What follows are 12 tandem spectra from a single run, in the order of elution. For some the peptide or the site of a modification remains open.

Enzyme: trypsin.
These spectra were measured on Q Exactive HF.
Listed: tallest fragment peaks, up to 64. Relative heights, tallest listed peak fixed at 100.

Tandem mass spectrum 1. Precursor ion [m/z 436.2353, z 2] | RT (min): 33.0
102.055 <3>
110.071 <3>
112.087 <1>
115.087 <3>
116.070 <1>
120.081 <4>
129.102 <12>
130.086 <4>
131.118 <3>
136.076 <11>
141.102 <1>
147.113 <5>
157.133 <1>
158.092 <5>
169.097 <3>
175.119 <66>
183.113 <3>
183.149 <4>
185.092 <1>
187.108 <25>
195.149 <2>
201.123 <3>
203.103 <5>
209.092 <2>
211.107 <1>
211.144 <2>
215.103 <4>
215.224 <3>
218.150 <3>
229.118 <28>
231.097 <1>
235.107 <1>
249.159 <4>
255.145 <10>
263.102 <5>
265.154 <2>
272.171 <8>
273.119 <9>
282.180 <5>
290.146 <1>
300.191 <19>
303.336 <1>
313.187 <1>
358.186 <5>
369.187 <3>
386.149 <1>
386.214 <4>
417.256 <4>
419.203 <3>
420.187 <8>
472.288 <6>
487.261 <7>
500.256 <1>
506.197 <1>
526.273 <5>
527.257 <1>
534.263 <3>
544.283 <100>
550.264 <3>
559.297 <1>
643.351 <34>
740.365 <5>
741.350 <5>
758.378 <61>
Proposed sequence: LN[Deamidated]VGTNPR (prob. 99%)
Monoisotopic mass: 870.4559 Da
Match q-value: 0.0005
Fragment matches:
immonium R-NH3	112.087
y(1)-NH3	158.092
y(1)	175.119
int N[Deamidated]V-CO	187.108
a(2)	201.123
b(2)-H2O	211.107
int N[Deamidated]V	215.103
b(2)	229.118
y(2)-NH3	255.145
y(2)	272.171
int GTN	273.119
a(3)	300.191
y(3)-NH3	369.187
y(3)	386.214
y(4)	487.261
y(5)-H2O	526.273
y(5)-NH3	527.257
y(5)	544.283
y(6)	643.351
y(7)-H2O	740.365
y(7)-NH3	741.350
y(7)	758.378

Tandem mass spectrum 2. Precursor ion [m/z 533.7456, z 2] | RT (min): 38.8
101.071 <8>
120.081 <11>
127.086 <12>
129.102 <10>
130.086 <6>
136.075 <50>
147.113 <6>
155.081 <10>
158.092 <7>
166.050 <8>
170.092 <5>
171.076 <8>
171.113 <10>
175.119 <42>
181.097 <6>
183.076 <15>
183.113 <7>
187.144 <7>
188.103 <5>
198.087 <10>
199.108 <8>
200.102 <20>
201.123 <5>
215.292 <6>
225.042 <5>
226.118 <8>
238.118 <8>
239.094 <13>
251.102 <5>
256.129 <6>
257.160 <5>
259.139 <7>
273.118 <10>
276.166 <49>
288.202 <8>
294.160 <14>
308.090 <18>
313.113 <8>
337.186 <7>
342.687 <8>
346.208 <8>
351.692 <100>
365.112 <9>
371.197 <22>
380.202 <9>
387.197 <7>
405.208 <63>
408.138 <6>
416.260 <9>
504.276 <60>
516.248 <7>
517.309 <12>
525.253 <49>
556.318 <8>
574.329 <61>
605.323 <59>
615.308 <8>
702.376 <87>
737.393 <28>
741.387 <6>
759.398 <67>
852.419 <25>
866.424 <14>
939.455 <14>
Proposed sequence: GC[Trioxidation]VGPTVETR (prob. 85%)
Monoisotopic mass: 1065.4761 Da
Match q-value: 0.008
Fragment matches:
int GP-CO	127.086
int GP	155.081
y(1)-NH3	158.092
int PT-CO	171.113
y(1)	175.119
int PT-H2O	181.097
int TV-H2O	183.113
int PT	199.108
int TV	201.123
int GPT-H2O	238.118
int GPT	256.129
y(2)-NH3	259.139
y(2)	276.166
y(5)-H2O++	294.160
b(3)	308.090
y(6)-H2O++	342.687
y(6)++	351.692
b(4)	365.112
y(7)-H2O++	371.197
y(7)++	380.202
y(3)-H2O	387.197
y(3)	405.208
y(4)	504.276
y(5)	605.323
y(6)	702.376
y(7)-H2O	741.387
y(7)	759.398

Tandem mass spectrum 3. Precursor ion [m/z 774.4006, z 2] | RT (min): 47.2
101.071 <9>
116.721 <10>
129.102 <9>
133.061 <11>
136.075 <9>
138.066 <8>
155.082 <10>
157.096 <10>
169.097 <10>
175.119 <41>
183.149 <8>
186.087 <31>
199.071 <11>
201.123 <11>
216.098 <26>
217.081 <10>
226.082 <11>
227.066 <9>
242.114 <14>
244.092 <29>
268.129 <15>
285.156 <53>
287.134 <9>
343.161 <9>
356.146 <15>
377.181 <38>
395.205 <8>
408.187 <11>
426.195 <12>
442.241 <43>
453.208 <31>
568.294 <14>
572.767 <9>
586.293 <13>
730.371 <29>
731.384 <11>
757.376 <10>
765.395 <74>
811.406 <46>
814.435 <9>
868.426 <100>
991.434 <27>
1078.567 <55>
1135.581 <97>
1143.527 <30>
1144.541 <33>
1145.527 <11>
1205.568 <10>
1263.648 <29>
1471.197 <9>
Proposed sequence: QGVQGPIGPQGSP[Oxidation]GPR (prob. 70%)
Fragment matches:
a(1)	101.071
int GV-CO	129.102
int GP	155.082
int GV	157.096
y(1)	175.119
b(2)	186.087
b(3)-NH3	268.129
b(3)	285.156
b(4)-H2O	395.205
y(4)	442.241
b(5)-NH3	453.208
y(12)++	568.294
y(6)	586.293
parent-H2O++	765.395
y(8)	811.406
y(9)	868.426
y(11)	1078.567
y(12)	1135.581
y(13)	1263.648

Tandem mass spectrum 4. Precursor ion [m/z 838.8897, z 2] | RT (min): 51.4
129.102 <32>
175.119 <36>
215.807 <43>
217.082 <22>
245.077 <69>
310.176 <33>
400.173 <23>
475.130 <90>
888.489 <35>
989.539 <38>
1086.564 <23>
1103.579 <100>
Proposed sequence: DEDDVNTNANTVTIR (prob. 90%)
Monoisotopic mass: 1675.7649 Da
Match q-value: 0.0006
Fragment matches:
y(1)	175.119
a(2)	217.082
b(2)	245.077
b(4)	475.130
y(8)	888.489
y(9)	989.539
y(10)	1103.579

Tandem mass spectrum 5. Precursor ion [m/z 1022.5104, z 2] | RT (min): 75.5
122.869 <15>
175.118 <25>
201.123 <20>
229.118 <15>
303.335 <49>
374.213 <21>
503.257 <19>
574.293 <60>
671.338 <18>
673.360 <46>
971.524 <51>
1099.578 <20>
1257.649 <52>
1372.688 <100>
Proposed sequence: DLQTNVDSAQAQVVAEQAR isolated at M+1 (prob. 99%)
Monoisotopic mass: 2042.0029 Da
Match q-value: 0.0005
Fragment matches:
y(1)	175.118
a(2)	201.123
b(2)	229.118
y(3)	374.213
y(4)	503.257
y(5)	574.293
b(6)	671.338
y(6)	673.360
y(9)	971.524
y(10)	1099.578
y(12)	1257.649
y(13)	1372.688

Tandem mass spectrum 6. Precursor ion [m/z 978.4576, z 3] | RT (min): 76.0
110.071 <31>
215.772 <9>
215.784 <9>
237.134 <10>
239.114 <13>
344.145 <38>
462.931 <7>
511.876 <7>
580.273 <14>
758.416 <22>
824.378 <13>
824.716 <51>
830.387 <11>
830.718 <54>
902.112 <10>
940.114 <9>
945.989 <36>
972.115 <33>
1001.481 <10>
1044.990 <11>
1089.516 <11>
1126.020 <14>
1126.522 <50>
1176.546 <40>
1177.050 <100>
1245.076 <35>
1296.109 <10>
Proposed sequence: DDIVHTYSGVRPLC[Carbamidomethyl]NDESDNPSAITR isolated at M+2 (prob. 60%)
Fragment matches:
immonium H	110.071
b(3)	344.145
b(5)	580.273
y(7)	758.416
parent-NH3+++	972.115
y(10)	1089.516
y(20)++	1126.020
y(20)++ M+1	1126.522
y(21)++	1176.546
y(21)++ M+1	1177.050
y(22)++	1245.076

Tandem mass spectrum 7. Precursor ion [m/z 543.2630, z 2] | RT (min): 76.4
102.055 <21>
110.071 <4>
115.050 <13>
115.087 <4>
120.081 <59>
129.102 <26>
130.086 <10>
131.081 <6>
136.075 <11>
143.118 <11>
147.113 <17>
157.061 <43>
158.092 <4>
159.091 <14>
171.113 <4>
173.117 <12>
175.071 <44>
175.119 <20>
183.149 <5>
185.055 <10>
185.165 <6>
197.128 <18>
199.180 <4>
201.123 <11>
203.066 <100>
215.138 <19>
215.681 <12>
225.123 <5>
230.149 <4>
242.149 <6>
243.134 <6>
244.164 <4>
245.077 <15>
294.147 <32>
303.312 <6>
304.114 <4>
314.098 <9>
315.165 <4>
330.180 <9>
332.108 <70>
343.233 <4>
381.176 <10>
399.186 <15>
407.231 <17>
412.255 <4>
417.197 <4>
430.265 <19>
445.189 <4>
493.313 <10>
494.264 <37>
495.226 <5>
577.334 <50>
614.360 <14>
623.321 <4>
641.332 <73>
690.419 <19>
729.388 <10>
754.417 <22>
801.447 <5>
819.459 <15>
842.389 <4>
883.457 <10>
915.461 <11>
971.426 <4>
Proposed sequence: SDEIFSLM[Oxidation]K (prob. 99%)
Monoisotopic mass: 1084.5111 Da
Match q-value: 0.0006
Fragment matches:
immonium E	102.055
immonium F	120.081
y(1)-H2O	129.102
y(1)-NH3	130.086
y(1)	147.113
a(2)	175.071
b(2)-H2O	185.055
int SL	201.123
b(2)	203.066
int EI-CO	215.138
int EI-H2O	225.123
y(2)-CH4SO	230.149
int EI	243.134
int DE	245.077
y(2)	294.147
a(3)	304.114
b(3)-H2O	314.098
b(3)	332.108
y(3)-CH4SO	343.233
y(3)	407.231
a(4)	417.197
y(4)-CH4SO	430.265
b(4)	445.189
y(4)	494.264
int FSLM[Oxidation]	495.226
y(5)-CH4SO	577.334
y(5)-H2O	623.321
y(5)	641.332
y(6)-CH4SO	690.419
y(6)	754.417
y(7)-CH4SO	819.459
y(7)	883.457

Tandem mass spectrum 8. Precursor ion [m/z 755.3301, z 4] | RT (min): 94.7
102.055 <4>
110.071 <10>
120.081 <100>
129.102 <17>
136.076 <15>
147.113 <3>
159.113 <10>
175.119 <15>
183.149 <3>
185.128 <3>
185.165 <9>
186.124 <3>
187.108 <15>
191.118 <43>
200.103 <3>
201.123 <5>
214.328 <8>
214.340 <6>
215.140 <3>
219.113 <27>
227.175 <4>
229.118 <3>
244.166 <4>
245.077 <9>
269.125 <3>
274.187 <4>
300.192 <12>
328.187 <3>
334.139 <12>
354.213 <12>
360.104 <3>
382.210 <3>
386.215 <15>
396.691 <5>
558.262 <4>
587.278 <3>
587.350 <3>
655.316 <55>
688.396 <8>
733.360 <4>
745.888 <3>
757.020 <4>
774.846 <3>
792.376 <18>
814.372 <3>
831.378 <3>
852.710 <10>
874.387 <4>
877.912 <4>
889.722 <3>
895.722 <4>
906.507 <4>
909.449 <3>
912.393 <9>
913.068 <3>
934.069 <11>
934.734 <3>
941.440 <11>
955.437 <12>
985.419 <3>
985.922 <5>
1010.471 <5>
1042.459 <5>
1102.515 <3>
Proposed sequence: FADEDGDGKLDLEEYM[Oxidation]AFYHPGDNPR isolated at M+1 (prob. 90%)
Monoisotopic mass: 3016.2821 Da
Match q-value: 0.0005
Fragment matches:
immonium E	102.055
immonium H	110.071
immonium F	120.081
immonium Y	136.076
y(1)	175.119
int GK	186.124
a(2)	191.118
int LD-CO	201.123
b(2)	219.113
int LD	229.118
int DE	245.077
b(3)	334.139
int DED	360.104
y(3)	386.215
y(7)++	396.691
y(5)	558.262
y(10)++	587.278
y(6)	655.316
y(7)	792.376
y(8)	955.437
y(16)++	985.419
y(16)++ M+1	985.922
y(9)	1102.515

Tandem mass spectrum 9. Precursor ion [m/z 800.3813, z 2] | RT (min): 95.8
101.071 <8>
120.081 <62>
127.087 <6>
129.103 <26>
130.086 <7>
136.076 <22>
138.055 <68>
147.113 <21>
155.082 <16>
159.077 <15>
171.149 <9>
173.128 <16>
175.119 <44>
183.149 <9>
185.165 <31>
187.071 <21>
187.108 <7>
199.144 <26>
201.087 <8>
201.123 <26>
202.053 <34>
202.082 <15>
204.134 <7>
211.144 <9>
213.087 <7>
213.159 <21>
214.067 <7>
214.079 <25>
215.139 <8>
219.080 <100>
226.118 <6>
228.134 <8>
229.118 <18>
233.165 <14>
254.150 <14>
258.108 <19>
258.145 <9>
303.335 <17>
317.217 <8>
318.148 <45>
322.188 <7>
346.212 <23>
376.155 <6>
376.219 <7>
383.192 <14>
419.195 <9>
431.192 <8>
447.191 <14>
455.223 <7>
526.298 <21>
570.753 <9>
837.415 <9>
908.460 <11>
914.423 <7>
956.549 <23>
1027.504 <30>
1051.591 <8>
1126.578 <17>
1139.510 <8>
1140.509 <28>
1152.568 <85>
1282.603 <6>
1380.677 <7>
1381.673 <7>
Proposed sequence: AM[Oxidation]VEPFADFAQAASK isolated at M+1 (prob. 99%)
Monoisotopic mass: 1597.7446 Da
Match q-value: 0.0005
Fragment matches:
immonium Q	101.071
immonium F	120.081
y(1)-H2O	129.103
y(1)-NH3	130.086
y(1)	147.113
b(2)-CH4SO	155.082
b(2)	219.080
b(3)-CH4SO	254.150
b(3)	318.148
int M[Oxidation]VE	376.155
y(4)	376.219
b(4)-CH4SO	383.192
a(4)	419.195
int PFAD	431.192
b(4)	447.191
y(8)	837.415
y(11)	1152.568
y(13)	1380.677
y(13) M+1	1381.673

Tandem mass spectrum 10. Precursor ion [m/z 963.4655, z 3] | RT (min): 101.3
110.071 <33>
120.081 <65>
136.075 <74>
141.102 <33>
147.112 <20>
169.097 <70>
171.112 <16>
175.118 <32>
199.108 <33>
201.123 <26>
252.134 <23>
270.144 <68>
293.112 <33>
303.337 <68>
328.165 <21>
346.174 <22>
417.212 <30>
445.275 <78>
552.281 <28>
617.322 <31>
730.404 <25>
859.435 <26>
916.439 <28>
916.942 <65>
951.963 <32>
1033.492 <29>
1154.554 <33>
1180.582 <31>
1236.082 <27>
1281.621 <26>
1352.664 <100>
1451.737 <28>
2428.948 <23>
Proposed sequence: APTFYELYAN[Deamidated]GAHVATGTYELGDANLK isolated at M+1 (prob. 90%)
Monoisotopic mass: 2886.3712 Da
Fragment matches:
immonium H	110.071
immonium F	120.081
immonium Y	136.075
a(2)	141.102
y(1)	147.112
b(2)	169.097
int VA	171.112
int PT	199.108
b(3)-H2O	252.134
b(3)	270.144
int YE	293.112
int PTF-H2O	328.165
int PTF	346.174
b(4)	417.212
y(4)	445.275
y(6)	617.322
y(7)	730.404
y(18)++	916.439
y(18)++ M+1	916.942
y(19)++	951.963
y(20)++	1033.492
y(22)++	1154.554
y(11)	1180.582
y(23)++	1236.082
y(12)	1281.621
y(13)	1352.664
y(14)	1451.737

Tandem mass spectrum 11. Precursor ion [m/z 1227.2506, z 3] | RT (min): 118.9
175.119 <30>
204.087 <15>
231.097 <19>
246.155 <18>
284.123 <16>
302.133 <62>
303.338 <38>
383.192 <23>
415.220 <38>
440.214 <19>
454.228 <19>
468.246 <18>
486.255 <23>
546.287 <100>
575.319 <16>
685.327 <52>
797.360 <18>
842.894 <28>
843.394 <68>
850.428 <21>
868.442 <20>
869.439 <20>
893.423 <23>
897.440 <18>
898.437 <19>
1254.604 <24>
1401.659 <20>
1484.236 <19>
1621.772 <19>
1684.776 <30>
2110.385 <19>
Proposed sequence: TEALAPGEVPQVDEEVVETPWM[Oxidation]QIDNVFYEAR isolated at M+2 (prob. 85%)
Monoisotopic mass: 3676.7243 Da
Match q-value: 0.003
Fragment matches:
y(1)	175.119
b(2)	231.097
y(2)	246.155
b(3)-H2O	284.123
b(3)	302.133
int PGEV	383.192
b(4)	415.220
int PQVD	440.214
int EVPQ	454.228
b(5)-H2O	468.246
b(5)	486.255
y(5)	685.327
y(13)++	842.894
y(13)++ M+1	843.394
b(9)-H2O	850.428
b(9)	868.442
b(9) M+1	869.439
y(14)++	893.423
y(7)	898.437
y(10)	1254.604
y(11)	1401.659
y(13)	1684.776

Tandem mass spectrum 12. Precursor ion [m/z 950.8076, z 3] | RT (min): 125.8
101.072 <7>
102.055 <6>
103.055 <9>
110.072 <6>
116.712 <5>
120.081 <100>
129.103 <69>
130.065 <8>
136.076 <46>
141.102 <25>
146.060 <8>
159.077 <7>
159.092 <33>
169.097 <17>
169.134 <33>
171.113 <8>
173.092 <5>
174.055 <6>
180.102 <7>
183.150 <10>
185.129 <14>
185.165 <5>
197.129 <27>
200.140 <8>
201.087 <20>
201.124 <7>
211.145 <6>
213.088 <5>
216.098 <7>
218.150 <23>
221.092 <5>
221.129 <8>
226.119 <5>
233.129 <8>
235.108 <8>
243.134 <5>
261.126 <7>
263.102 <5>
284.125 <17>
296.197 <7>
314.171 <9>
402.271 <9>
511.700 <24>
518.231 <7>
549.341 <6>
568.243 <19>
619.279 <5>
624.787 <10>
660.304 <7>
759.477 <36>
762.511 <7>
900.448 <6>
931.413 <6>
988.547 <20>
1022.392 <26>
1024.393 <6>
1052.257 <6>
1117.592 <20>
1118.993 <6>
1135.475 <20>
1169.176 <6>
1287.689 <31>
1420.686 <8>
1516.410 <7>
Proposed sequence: LM[Oxidation]QETC[Carbamidomethyl]NEILAELGLENDPLFALAK isolated at M+2 (prob. 99%)
Monoisotopic mass: 2847.4034 Da
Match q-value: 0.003
Fragment matches:
immonium Q	101.072
immonium E	102.055
immonium F	120.081
y(1)-H2O	129.103
b(2)-CH4SO	197.129
y(2)-H2O	200.140
y(2)-NH3	201.124
y(2)	218.150
a(2)	233.129
b(2)	261.126
int LAE	314.171
y(4)	402.271
b(4)	518.231
y(5)	549.341
b(5)	619.279
y(7)	759.477
y(9)	988.547
b(8)	1022.392
y(10)	1117.592
b(9)	1135.475
y(12)	1287.689